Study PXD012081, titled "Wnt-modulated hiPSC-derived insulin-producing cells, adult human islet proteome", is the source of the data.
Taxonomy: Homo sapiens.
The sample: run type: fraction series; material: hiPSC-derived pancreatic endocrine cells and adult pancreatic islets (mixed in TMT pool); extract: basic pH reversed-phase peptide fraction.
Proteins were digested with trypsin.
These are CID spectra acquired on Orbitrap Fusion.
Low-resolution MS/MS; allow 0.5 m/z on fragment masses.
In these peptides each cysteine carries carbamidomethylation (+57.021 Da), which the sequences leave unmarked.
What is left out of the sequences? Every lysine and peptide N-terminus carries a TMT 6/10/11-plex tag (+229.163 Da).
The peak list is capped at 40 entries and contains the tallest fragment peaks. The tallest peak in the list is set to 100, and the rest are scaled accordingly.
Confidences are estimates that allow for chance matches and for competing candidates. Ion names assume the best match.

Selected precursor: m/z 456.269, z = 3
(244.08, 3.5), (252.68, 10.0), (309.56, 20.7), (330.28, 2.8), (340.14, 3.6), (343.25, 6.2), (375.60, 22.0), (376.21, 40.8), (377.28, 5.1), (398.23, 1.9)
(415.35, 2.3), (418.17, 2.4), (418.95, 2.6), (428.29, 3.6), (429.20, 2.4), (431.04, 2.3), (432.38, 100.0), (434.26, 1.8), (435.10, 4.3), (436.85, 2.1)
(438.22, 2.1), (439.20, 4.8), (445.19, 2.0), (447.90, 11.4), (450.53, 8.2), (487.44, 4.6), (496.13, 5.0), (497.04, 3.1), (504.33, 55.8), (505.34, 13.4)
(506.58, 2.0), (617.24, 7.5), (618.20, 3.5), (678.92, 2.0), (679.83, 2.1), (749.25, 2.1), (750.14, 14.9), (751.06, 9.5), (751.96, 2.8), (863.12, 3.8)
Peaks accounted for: y(1) +K at 376.21, y(2) +Q at 504.33, y(2)++ at 252.68, y(3) +I at 617.24, y(3)++ at 309.56, y(5)++ +FA at 418.17, b(4)++ at 340.14, b(5) +A at 750.14, b(5)++ at 375.60, b(6)++ +I at 432.38, b(7)++ +Q at 496.13, parent-H2O+++ at 450.53, y(1) 13C at 377.28, y(2) 13C at 505.34, y(3) 13C at 618.20
Match: AACFAIQK - secure
Elemental formula: C56[13C]8H105N13[15N]2O15S | Intensity explained: 78% | Bonds covered: 5 of 7 | Protein: Serine palmitoyltransferase 1 (SPTLC1, O15269) | Protein positions: 190-197